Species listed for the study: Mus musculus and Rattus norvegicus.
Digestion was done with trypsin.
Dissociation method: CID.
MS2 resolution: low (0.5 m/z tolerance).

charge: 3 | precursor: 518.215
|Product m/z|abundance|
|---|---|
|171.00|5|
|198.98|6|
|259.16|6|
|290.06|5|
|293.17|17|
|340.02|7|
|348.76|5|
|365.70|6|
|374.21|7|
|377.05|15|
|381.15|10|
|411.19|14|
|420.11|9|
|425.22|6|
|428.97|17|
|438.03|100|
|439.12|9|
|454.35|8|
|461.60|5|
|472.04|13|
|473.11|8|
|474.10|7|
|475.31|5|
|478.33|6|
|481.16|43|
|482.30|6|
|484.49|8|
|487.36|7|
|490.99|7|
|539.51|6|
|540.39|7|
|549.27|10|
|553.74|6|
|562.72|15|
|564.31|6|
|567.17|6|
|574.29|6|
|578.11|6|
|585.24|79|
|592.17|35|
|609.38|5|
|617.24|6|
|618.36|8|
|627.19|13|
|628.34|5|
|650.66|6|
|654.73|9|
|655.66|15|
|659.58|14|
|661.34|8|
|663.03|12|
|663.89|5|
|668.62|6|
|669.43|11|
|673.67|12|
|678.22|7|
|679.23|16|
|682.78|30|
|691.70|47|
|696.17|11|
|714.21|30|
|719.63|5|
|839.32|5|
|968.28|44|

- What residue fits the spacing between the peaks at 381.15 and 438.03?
  A difference of 56.88 is observed; it matches glycine (G), residue mass 57.02.

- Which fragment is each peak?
  381.15 -> y3; 438.03 -> y4; 585.24 -> y5; 293.17 -> y5++; 714.21 -> y6; 481.16 -> y8++; 562.72 -> y9++; 627.19 -> y10++; 691.70 -> y11++; 171.00 -> b2; 592.17 -> b5; 679.23 -> b6; 839.32 -> b7; 968.28 -> b8; 484.49 -> b8++; 567.17 -> y5-H2O; 618.36 -> y10-H2O++; 682.78 -> y11-H2O++; 549.27 -> b9-H2O++; 411.19 -> b7-H2O++ or b4-H2O; 420.11 -> b7++ or y4-H2O; 439.12 -> y4 13C

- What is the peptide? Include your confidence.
  AVEEYSC(cam)EFGSM(ox)K
Estimated confidence: secure

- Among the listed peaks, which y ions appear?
  y3, y4, y5, y6, y8, y9, y10 and y11.

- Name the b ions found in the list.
  b2, b5, b6, b7 and b8.

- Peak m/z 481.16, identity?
  Peak m/z 481.16 -> y8++: the last 8 residues (SCEFGSMK), charge 2+.